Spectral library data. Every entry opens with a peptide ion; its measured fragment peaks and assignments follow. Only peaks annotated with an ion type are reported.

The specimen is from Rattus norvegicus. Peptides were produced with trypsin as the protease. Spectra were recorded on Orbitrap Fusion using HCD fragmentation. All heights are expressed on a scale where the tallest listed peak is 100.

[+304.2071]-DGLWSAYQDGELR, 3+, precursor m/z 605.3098
136.076: 75.6 (immonium Y), 159.092: 90.4 (immonium W),
175.119: 28.7 (y1), 187.072: 13.5 (int. GE),
215.139: 100.0 (int. EL-28), 243.134: 12.3 (int. EL),
271.177: 10.7 (y2-17), 288.203: 35.1 (y2),
305.215: 10.5 (intact tag), 420.241: 16.5 (b1),
474.268: 33.5 (y4), 477.263: 46.9 (b2),
562.353: 33.1 (a3), 589.295: 19.3 (y5),
590.348: 53.8 (b3), 700.325: 11.0 (y6-17),
717.353: 12.5 (y6), 845.449: 9.7 (b5-18),
880.417: 12.5 (y7)
Estimated probability: 99%

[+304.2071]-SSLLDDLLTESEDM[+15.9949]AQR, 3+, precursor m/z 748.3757
175.119: 21.7 (y1), 201.124: 8.1 (int. SL),
229.119: 12.7 (int. LD), 286.151: 7.8 (y2-17),
305.215: 7.9 (intact tag), 344.146: 9.9 (int. LDD),
374.215: 7.9 (y3), 392.247: 10.2 (b1),
457.252: 32.1 (y4-64), 461.269: 7.0 (b2-18),
479.279: 26.0 (b2), 564.369: 11.6 (a3),
572.279: 14.3 (y5-64), 592.363: 82.8 (b3),
701.321: 8.4 (y6-64), 705.448: 19.5 (b4),
788.354: 27.5 (y7-64), 820.474: 14.9 (b5),
852.351: 8.8 (y7), 917.397: 15.4 (y8-64),
935.502: 100.0 (b6), 1018.445: 31.1 (y9-64),
1048.586: 11.9 (b7)
Estimated probability: 99%

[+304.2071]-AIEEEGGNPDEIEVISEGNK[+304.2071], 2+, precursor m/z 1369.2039
305.214: 47.4 (intact tag), 342.129: 19.9 (int. PDE),
348.257: 26.2 (a1), 376.252: 100.0 (b1),
451.320: 53.3 (y1), 455.213: 8.8 (int. PDEI),
489.335: 48.8 (b2), 565.362: 22.8 (y2),
584.256: 11.4 (int. PDEIE), 618.378: 52.3 (b3),
622.384: 80.4 (y3), 683.325: 9.7 (int. PDEIEV),
719.426: 11.4 (a4), 733.414: 10.0 (y4-18),
747.421: 32.5 (b4), 751.427: 26.0 (y4),
838.458: 98.6 (y5), 848.465: 10.1 (a5),
876.463: 50.3 (b5), 933.483: 21.5 (b6),
951.542: 43.5 (y6), 990.505: 23.3 (b7),
1050.611: 9.5 (y7), 1076.553: 18.2 (a8),
1104.547: 84.0 (b8), 1161.637: 6.5 (y8-18),
1179.654: 13.0 (y8), 1292.734: 11.1 (y9),
1316.626: 15.9 (b10), 1445.671: 12.1 (b11),
1633.857: 11.1 (y12)
Estimated probability: 99%

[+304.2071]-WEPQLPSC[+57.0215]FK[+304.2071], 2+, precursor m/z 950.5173
159.091: 7.2 (immonium W), 305.214: 100.0 (intact tag),
451.320: 35.9 (y1), 463.298: 27.5 (a1),
491.293: 47.4 (b1), 592.341: 12.6 (a2),
598.388: 13.7 (y2), 620.336: 75.5 (b2),
758.418: 8.9 (y3), 817.452: 7.2 (a4),
845.447: 33.1 (b4), 942.503: 58.5 (y5),
958.531: 13.3 (b5), 959.534: 16.1 (b5 M+1),
1055.588: 7.0 (b6), 1280.698: 10.6 (y8)
Estimated probability: 99%

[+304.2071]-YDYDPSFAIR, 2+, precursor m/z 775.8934
120.081: 5.8 (immonium F), 136.076: 1.8 (immonium Y),
158.092: 2.3 (y1-17), 175.119: 15.6 (y1),
185.092: 1.7 (int. PS), 271.176: 3.7 (y2-17),
305.214: 4.6 (intact tag), 314.150: 2.6 (int. PSF-18),
332.160: 3.2 (int. PSF), 342.213: 2.0 (y3-17),
359.240: 1.7 (y3), 403.197: 8.0 (int. PSFA),
440.283: 1.9 (a1), 468.277: 3.1 (b1),
516.282: 2.6 (int. PSFAI), 583.304: 6.4 (b2),
672.382: 4.8 (y6-18), 673.366: 4.2 (y6-17),
690.393: 100.0 (y6), 746.367: 2.0 (b3),
861.394: 18.2 (b4), 968.482: 4.8 (y8),
1027.469: 1.9 (b6-18), 1045.480: 2.3 (b6)
Estimated probability: 99%